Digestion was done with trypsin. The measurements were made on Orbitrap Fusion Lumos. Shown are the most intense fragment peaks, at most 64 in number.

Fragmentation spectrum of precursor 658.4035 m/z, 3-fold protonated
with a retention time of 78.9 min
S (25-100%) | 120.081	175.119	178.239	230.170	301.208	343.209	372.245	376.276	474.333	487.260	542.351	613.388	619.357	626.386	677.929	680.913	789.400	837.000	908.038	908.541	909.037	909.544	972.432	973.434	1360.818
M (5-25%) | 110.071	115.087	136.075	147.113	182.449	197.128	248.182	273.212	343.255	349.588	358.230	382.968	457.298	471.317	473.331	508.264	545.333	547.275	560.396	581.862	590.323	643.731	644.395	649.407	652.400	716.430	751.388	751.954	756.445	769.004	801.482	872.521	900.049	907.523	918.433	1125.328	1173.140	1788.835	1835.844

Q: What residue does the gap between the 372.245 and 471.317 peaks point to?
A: The interval measures 99.072 and matches valine (V), residue mass 99.068.

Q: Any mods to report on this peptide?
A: Yes, modified as follows: a TMT 6/10/11-plex tag on the N-terminus and a TMT 6/10/11-plex tag on K10.

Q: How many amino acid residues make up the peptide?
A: It has 15 residues.

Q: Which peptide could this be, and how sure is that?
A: (+229.16)-AAVAAPTSVK(+229.16)PIFSR [99%]

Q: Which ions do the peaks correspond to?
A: 175.119 -> y1; 619.357 -> y5; 581.862 -> y8^2; 1360.818 -> y10; 680.913 -> y10^2; 716.430 -> y11^2; 751.954 -> y12^2; 801.482 -> y13^2; 837.000 -> y14^2; 301.208 -> b1; 372.245 -> b2; 471.317 -> b3; 542.351 -> b4; 613.388 -> b5; 677.929 -> b10^2; 900.049 -> b14^2; 273.212 -> a1; 652.400 -> prec-H2O^3; 120.081 -> immonium F; 230.170 -> whole tag